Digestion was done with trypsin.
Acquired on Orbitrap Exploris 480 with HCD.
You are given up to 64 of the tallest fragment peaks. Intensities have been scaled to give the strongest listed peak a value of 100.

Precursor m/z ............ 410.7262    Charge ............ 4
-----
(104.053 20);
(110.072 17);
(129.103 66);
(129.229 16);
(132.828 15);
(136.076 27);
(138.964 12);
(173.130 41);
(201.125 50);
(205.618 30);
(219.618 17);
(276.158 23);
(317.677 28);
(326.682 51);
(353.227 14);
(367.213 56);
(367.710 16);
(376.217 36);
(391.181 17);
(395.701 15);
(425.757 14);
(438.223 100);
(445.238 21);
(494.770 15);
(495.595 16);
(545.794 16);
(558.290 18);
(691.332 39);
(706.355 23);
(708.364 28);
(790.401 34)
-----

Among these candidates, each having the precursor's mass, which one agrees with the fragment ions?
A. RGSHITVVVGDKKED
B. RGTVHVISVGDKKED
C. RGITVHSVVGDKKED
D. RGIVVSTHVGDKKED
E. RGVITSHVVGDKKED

A, that is, RGSHITVVVGDKKED.

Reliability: very high
Peak identities: 391.181 y3, 691.332 y6, 790.401 y7, 395.701 y7++, 445.238 y8++, 494.770 y9++, 438.223 b4, 219.618 b4++, 276.158 b5++, 326.682 b6++, 376.217 b7++, 425.757 b8++, 317.677 b6-H2O++, 367.213 b7-H2O++, 173.130 int. TV-CO, 201.125 int. TV, 110.072 imm H